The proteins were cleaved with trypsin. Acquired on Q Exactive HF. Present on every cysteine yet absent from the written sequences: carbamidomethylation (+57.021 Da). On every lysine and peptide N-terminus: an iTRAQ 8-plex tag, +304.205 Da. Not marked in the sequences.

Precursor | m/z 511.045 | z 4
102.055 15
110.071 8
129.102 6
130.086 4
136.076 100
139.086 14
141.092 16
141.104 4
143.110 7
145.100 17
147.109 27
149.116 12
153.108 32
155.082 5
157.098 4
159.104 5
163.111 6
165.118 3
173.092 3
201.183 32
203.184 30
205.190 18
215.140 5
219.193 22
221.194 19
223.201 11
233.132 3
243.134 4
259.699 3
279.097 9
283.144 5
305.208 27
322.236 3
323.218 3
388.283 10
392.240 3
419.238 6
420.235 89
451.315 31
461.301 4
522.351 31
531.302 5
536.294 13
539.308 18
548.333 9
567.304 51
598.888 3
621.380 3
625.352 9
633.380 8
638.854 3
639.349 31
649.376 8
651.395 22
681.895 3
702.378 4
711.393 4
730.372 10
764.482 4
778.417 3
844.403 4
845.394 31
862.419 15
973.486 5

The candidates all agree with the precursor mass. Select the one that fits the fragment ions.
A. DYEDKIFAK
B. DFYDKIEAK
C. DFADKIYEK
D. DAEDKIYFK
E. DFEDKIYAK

The answer is B.

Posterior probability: 99%
Marked peaks: 102.055 [immonium E], 136.076 [immonium Y], 215.140 [internal-IE-28], 243.134 [internal-IE], 279.097 [internal-YD], 305.208 [cleaved tag], 392.240 [a1], 420.235 [b1], 451.315 [y1], 522.351 [y2], 539.308 [a2], 548.333 [internal-DK], 567.304 [b2], 598.888 [y5^2], 633.380 [y3-18], 639.349 [b5^2], 651.395 [y3], 702.378 [a3], 711.393 [internal-YDK], 730.372 [b3], 764.482 [y4], 845.394 [b4]